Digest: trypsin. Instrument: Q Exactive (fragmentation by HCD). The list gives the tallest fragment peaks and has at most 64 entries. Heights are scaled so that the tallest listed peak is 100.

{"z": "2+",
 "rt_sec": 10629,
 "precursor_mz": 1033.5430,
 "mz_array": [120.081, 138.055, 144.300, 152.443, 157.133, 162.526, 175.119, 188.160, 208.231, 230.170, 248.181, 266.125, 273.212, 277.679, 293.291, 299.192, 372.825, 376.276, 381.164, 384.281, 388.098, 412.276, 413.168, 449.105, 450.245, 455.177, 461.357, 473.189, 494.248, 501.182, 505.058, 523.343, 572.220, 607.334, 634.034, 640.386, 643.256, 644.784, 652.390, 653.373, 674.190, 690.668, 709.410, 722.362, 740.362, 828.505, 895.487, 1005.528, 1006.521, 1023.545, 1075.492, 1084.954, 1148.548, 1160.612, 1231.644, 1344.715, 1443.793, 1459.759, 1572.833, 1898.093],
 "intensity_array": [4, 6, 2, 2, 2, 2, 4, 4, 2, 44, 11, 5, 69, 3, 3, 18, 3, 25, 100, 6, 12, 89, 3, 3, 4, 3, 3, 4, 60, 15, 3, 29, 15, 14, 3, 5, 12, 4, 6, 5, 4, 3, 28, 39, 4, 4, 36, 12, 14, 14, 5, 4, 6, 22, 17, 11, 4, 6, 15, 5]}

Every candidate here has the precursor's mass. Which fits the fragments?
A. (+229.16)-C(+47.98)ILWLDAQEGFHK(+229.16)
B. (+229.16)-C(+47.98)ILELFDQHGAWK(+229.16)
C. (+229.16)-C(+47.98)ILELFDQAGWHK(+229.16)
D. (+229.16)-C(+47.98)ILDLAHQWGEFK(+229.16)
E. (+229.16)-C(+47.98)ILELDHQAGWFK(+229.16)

Best fit: D
The matched b and y ions number 7 for A, 6 for B, 6 for C, 15 for D and 8 for E.

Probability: 0.90
Peak assignments:
mz,ion
120.081,immonium F
230.170,whole tag
266.125,internal-HQ
376.276,y1
381.164,b1
450.245,internal-LAHQ
494.248,b2
523.343,y2
607.334,b3
652.390,y3
709.410,y4
722.362,b4
895.487,y5
1005.528,y6-H2O
1006.521,y6-NH3
1023.545,y6
1160.612,y7
1231.644,y8
1344.715,y9
1459.759,y10
1572.833,y11